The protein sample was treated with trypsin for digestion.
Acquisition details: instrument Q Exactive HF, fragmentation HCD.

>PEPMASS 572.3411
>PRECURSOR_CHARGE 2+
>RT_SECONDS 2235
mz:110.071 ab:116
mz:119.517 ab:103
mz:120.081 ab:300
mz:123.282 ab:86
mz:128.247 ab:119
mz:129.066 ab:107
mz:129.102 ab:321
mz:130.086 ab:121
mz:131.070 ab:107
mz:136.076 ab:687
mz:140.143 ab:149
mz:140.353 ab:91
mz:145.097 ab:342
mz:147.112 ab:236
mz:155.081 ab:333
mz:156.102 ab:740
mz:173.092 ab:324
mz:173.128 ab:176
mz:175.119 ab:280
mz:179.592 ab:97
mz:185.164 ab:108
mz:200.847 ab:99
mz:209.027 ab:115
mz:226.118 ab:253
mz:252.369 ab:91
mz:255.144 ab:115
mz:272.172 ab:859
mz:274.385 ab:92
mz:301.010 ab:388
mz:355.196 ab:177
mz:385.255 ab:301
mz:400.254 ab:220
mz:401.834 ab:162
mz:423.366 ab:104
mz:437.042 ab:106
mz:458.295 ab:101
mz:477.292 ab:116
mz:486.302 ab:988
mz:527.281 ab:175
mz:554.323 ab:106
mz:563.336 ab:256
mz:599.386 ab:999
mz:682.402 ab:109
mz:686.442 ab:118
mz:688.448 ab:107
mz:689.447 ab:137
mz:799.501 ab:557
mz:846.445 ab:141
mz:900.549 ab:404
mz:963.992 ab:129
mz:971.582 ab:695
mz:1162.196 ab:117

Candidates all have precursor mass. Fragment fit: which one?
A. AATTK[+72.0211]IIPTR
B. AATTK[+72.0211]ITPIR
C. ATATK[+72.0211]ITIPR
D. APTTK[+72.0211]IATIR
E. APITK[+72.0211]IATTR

ATATK[+72.0211]ITIPR, choice C.

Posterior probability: 90%
What each peak is: [(145.097, "a2"), (155.081, "b2-H2O"), (173.092, "b2"), (175.119, "y1"), (226.118, "b3-H2O"), (255.144, "y2-NH3"), (272.172, "y2"), (385.255, "y3"), (400.254, "y6 2+"), (477.292, "y8-H2O 2+"), (486.302, "y4"), (527.281, "b5-H2O"), (563.336, "prec-H2O 2+"), (599.386, "y5"), (799.501, "y6"), (900.549, "y7"), (971.582, "y8")]